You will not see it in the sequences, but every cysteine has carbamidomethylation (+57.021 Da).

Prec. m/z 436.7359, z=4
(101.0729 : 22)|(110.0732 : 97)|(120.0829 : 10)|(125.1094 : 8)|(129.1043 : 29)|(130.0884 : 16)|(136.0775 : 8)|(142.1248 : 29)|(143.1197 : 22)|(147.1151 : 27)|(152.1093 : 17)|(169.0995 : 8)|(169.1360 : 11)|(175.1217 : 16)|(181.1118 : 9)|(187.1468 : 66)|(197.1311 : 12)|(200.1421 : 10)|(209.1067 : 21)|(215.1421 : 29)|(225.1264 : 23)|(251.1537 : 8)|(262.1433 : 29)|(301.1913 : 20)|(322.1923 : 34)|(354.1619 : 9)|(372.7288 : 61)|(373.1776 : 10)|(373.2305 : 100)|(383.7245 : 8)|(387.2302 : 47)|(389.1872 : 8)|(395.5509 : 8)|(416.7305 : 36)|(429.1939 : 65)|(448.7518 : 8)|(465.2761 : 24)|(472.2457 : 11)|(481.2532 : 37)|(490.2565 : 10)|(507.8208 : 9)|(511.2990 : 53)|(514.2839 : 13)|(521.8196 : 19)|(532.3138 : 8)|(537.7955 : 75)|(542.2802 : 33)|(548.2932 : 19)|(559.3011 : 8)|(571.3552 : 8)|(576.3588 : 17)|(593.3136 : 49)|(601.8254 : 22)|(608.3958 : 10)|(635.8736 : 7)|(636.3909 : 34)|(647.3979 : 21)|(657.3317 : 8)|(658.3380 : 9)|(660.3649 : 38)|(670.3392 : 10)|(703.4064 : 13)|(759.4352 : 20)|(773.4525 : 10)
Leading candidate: HAYGLQLEQRPEFR (prob. 0.99)
PTMs: none; Formula: C78H118N24O22; Calculated monoisotopic mass: 1742.8853 Da; Matched intensity: 39%; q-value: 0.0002; Measured neutral mass: 1742.914 Da
Explained peaks: 175.12 y1 +R, 322.19 y2 +F, 548.29 y4 +PE, 416.73 y6^2 +QR, 481.25 y7^2 +E, 537.80 y8^2 +L, 601.83 y9^2 +Q, 209.11 b2 +HA, 429.19 b4 +YG, 542.28 b5 +L, 670.34 b6 +Q, 472.25 y7-H2O^2, 593.31 y9-NH3^2, 354.16 b3-H2O, 181.11 a2, 514.28 a5, 101.07 immonium Q, 110.07 immonium H, 120.08 immonium F, 136.08 immonium Y

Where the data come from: Recorded for this sample: material: bacterial cells; medium: meat simulation medium; time: exponential growth phase. Enzymatic digestion was performed using trypsin. The peptide ions were fragmented by HCD; the mass spectrometer was Q Exactive HF-X.